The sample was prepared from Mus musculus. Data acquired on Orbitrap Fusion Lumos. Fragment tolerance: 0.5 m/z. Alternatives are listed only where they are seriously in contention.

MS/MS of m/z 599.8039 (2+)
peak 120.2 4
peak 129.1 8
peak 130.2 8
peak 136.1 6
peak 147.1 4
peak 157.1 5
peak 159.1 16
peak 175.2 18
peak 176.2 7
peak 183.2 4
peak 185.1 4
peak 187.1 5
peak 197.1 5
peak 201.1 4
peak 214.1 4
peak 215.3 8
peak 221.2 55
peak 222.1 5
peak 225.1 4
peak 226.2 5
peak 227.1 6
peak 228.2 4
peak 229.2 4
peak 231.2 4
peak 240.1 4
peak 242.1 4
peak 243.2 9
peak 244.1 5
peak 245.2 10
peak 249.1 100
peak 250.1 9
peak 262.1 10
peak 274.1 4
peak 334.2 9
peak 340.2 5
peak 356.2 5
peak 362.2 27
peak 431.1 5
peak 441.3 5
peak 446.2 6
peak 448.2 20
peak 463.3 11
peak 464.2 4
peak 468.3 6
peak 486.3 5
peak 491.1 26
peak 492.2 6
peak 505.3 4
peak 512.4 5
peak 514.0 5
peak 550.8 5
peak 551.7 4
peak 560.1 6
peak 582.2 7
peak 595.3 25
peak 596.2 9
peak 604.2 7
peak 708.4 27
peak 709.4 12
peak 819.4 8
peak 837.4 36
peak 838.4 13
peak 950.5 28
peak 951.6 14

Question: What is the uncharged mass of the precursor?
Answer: With 1.00728 as the proton mass, (m/z − 1.00728) × 2 = 1197.593 Da.

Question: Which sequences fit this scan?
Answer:
1) (-18.01)-EHLELFWSR 0.99

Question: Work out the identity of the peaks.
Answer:
  157.1 y(1)-18
  159.1 imm(W)
  175.2 y(1)
  221.2 a(2)
  245.2 y(2)-17
  249.1 b(2)
  262.1 y(2)
  334.2 a(3)
  362.2 b(3)
  431.1 y(3)-17
  448.2 y(3)
  491.1 b(4)
  492.2 b(4) iso1
  595.3 y(4)
  596.2 y(4) iso1
  604.2 b(5)
  708.4 y(5)
  709.4 y(5) iso1
  819.4 y(6)-18
  837.4 y(6)
  838.4 y(6) iso1
  950.5 y(7)
  951.6 y(7) iso1

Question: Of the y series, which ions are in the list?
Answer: y1, y2, y3, y4, y5, y6 and y7.

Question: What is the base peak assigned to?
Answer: The peak at m/z 249.1 is b(2): the first 2 residues (EH), charge 1+.